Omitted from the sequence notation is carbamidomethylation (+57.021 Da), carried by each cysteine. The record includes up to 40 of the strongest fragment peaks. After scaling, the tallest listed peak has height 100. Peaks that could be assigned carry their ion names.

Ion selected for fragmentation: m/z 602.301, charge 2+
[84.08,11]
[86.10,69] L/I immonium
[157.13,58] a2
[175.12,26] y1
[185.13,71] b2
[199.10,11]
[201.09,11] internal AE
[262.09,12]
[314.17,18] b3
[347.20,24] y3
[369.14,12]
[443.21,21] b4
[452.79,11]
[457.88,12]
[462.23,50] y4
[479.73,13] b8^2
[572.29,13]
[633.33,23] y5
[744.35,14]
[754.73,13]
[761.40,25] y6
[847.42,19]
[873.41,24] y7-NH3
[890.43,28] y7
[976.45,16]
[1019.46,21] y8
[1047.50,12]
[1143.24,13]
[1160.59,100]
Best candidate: LAEEQK(+43.01)DTAR (0.90)
Modifications: carbamylation on K6
Molecular formula: C48H82N16O20
Bond coverage: 8 of 9
Source protein: TPR repeat-containing protein PA4667 (PA4667, P42810)
Residues: 346-355
Species: Pseudomonas aeruginosa
Measured neutral mass: 1202.587 Da
Order not fixed by the main ion series: L1-A2

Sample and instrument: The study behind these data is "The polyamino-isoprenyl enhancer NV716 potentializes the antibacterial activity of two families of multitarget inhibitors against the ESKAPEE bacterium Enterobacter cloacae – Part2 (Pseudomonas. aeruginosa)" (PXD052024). Sample species: Pseudomonas aeruginosa BWHPSA046. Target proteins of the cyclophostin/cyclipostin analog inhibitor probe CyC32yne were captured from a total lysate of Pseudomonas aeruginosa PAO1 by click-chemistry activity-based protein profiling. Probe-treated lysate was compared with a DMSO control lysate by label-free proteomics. For digestion, trypsin was used. Data acquired on Q Exactive Plus. Multiply charged fragments may be listed at their singly charged m/z, since the data were charge-deconvoluted.